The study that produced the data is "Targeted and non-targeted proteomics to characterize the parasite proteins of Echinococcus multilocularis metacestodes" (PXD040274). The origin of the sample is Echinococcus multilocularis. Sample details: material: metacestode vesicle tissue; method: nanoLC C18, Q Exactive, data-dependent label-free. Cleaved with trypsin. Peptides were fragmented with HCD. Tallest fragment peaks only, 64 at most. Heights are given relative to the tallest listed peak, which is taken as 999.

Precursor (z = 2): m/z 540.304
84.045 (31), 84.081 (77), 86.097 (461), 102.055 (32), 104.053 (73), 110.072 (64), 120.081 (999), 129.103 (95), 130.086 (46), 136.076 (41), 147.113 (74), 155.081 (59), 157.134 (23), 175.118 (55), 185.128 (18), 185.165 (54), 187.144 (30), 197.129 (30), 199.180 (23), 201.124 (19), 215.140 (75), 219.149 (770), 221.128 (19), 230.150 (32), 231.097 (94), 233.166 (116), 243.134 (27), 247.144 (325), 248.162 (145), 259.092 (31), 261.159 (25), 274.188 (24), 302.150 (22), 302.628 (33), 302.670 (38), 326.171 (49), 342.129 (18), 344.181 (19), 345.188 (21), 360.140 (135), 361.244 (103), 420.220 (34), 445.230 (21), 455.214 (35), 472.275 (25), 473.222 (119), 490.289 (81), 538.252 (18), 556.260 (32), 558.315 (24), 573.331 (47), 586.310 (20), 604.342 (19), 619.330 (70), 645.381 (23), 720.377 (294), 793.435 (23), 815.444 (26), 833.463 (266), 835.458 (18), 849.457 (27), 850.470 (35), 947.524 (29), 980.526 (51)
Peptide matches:
  VFITEELTK - 0.99
Mods: none
Chemical formula: C50H82N10O16
Calculated mass: 1078.5910 Da
Explained intensity: 83%
Cleavages seen: 8 of 8
Measured neutral mass: 1078.593 Da
Marked peaks: 147.113 (y1 +K), 248.162 (y2 +T), 361.244 (y3 +L), 490.289 (y4 +E), 619.330 (y5 +E), 720.377 (y6 +T), 833.463 (y7 +I), 980.526 (y8 +F), 247.144 (b2 +VF), 129.103 (y1-18), 130.086 (y1-17), 230.150 (y2-18), 472.275 (y4-18), 815.444 (y7-18), 219.149 (a2), 187.144 (int. IT-28), 197.129 (int. IT-18), 215.140 (int. IT), 231.097 (int. TE), 233.166 (int. FI-28), 243.134 (int. EL), 259.092 (int. EE), 261.159 (int. FI), 326.171 (int. ITE-18), 342.129 (int. TEE-18), 344.181 (int. ITE), 360.140 (int. TEE), 473.222 (int. ITEE), 84.045 (immonium E-18), 84.081 (immonium K-17), 86.097 (immonium L/I), 102.055 (immonium E), 120.081 (immonium F)